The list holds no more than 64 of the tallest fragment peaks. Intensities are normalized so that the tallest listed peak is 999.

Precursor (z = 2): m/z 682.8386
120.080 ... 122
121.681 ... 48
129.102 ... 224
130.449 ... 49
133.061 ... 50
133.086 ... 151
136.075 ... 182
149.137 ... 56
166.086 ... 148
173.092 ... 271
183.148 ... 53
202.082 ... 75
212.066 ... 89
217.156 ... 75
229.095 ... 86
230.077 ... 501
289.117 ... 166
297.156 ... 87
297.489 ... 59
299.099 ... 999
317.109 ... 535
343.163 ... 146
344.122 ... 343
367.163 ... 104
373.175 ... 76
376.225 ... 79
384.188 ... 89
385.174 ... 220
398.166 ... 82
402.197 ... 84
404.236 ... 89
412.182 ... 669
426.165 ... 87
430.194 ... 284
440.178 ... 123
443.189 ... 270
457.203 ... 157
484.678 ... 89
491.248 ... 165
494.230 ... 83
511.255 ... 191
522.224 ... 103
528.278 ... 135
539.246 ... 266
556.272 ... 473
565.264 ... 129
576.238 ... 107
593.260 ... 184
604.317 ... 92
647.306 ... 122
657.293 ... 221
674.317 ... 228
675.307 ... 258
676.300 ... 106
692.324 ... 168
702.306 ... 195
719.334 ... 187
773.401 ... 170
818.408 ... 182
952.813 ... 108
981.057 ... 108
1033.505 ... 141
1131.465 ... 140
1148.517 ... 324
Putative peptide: DNSIYVLDNNVV, probability 0.75; else DNSLYVLDNNVV, probability 0.20
Precursor neutral mass: 1363.663 Da
Interpreted peaks for the leading candidate: 217.156 (y2); 230.077 (b2); 317.109 (b3); 430.194 (b4); 593.260 (b5); 692.324 (b6); 1148.517 (b10); 212.066 (b2-H2O); 299.099 (b3-H2O); 412.182 (b4-H2O); 202.082 (a2); 289.117 (a3); 402.197 (a4); 565.264 (a5); 674.317 (precursor-NH3^2); 229.095 (NN internal); 343.163 (LDN internal); 344.122 (DNN internal); 376.225 (IYV internal); 443.189 (DNNV internal); 457.203 (LDNN internal); 491.248 (YVLD internal); 136.075 (Imm-Y)

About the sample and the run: Source species: Homo sapiens. Sample details: strain: C1R.B*07:02; material: B-lymphoblastoid cells; genotype: transfected with HLA-B*07:02; treatment: uninfected; extract: HLA class I peptides immunopurified with W6/32 antibody; fraction: pool 2. The peptides were not produced by a protease digestion step. Instrument | Q Exactive.